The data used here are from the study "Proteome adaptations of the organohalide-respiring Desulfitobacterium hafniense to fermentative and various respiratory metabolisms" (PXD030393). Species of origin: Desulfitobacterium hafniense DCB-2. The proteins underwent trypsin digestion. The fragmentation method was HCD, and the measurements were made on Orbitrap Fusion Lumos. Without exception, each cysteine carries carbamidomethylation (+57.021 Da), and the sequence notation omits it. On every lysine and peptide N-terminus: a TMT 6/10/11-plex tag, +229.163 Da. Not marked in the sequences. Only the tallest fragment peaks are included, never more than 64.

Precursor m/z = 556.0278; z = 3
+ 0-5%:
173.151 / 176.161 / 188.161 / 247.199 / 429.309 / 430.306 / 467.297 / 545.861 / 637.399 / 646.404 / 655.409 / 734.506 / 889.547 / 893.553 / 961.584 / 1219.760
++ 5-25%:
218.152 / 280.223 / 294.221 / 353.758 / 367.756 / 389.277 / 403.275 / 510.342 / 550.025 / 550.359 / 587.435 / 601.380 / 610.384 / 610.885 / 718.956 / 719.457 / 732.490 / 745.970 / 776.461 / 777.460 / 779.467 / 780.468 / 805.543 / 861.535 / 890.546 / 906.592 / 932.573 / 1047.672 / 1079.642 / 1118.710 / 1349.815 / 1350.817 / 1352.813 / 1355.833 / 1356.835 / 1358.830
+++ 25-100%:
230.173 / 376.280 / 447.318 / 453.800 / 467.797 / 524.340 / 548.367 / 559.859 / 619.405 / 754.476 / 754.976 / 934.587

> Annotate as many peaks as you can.
230.173,cleaved tag
294.221,b1++
367.756,b2++
376.280,y1
403.275,b3++
429.309,y2-H2O
447.318,y2
467.797,b4++
524.340,b5++
548.367,y3
550.025,precursor-H2O+++
559.859,b6++
587.435,b1
601.380,b7-H2O++
610.384,b7++
610.885,b7++ isotope
619.405,y4
732.490,y5
734.506,b2
805.543,b3
861.535,y6
906.592,a4
932.573,y7
934.587,b4
1047.672,b5
1079.642,y8
1118.710,b6
1219.760,b7

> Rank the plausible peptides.
KFAEIATAK
P(correct): 99%

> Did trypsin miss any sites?
1; cleavage was missed after K1.

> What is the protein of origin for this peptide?
Uncharacterized protein (Dhaf_2078, B8FRX7), residues 66 to 74.

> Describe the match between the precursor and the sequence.
Since the calculated m/z is 556.0217, the error works out to +10.9 ppm.